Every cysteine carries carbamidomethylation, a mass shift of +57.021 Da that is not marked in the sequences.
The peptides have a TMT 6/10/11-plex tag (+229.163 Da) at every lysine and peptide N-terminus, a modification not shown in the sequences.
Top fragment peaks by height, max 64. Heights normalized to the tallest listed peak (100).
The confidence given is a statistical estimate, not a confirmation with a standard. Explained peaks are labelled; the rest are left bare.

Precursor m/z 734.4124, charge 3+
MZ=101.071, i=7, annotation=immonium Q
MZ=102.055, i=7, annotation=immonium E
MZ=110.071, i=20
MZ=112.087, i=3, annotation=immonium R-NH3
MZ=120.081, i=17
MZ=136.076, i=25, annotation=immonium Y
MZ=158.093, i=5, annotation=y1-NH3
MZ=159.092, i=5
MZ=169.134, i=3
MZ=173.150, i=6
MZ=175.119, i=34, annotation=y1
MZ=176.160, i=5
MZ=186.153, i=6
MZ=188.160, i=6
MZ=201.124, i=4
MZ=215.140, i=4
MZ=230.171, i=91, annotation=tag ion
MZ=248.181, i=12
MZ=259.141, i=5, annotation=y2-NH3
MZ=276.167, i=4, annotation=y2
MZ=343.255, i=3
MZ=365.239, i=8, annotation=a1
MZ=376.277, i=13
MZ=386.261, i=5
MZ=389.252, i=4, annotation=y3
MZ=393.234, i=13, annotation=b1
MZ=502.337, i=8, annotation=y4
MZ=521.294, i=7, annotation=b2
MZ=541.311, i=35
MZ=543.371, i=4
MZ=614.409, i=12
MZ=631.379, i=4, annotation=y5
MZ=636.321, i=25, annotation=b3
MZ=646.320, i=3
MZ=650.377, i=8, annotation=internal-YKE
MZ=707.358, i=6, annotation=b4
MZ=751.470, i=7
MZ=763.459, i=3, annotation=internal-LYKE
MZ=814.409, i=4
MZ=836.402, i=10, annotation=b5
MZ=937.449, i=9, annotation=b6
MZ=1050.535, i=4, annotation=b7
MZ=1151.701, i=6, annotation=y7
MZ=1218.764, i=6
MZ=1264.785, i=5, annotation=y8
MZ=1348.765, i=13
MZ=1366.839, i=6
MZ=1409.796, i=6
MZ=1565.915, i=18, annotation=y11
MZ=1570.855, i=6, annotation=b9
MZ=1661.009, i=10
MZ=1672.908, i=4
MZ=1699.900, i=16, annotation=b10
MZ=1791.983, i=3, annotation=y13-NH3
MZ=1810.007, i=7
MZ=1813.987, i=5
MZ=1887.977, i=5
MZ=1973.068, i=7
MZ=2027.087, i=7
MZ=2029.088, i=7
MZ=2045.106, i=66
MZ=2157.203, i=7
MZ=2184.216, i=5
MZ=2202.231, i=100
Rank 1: YQDAETLYKEILTR
Confidence: confident
Alternatives: none close
Modifications: only the fixed ones
Molecular formula: C94[13C]8H163N21[15N]2O30
Calculated monoisotopic mass: 2200.2145 Da
Precursor mass error: +0.4 ppm
Species: Homo sapiens
Residues the ladder does not order: Y8-K9

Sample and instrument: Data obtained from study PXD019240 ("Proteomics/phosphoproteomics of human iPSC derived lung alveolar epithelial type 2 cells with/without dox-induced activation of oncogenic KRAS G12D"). This sample is of Homo sapiens origin. The sample: strain: iPSC line with NKX2-1 GFP and SFTPC tdTomato reporters; material: iPSC-derived alveolar epithelial type 2 cells; genotype: doxycycline-inducible KRAS G12D in AAVS1; extract: whole proteome; tmt mix: doxycycline vs vehicle. Protease for the digest: trypsin. The mass spectrometer used for acquisition was Q Exactive HF-X. Where isotope peaks gave a fragment's charge, it was converted to its singly charged m/z.